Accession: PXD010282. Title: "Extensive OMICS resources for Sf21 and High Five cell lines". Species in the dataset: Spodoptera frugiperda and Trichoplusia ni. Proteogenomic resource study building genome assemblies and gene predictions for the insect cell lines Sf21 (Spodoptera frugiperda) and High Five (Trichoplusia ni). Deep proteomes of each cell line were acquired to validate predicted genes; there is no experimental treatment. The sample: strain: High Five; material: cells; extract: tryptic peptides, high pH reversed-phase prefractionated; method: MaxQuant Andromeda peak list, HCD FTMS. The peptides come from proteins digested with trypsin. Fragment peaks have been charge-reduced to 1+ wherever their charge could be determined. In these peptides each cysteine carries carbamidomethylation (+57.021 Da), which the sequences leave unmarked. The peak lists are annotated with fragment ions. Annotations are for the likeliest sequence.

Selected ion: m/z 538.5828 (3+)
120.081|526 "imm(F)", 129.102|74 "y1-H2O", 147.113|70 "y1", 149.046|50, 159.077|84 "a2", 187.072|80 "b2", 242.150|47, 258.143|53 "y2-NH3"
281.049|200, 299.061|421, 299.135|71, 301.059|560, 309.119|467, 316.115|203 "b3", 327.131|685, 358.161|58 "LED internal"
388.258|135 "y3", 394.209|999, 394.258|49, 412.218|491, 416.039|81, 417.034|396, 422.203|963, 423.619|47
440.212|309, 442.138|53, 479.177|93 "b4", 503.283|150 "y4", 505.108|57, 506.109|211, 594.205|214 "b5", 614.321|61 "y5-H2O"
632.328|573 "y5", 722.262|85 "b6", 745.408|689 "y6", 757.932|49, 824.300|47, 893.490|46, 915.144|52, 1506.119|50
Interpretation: N[+0.9840]AEYDQFLEDLQK (prob. 98%)
PTMs: deamidation on N1 | Molecular formula: C71H104N16O27 | Calculated mass: 1612.7257 Da | Matched intensity: 33% | Bonds covered: 10 of 12 | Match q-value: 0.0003 | Precursor neutral mass: 1612.727 Da | Order not fixed by the main ion series: N1-A2, L11-Q12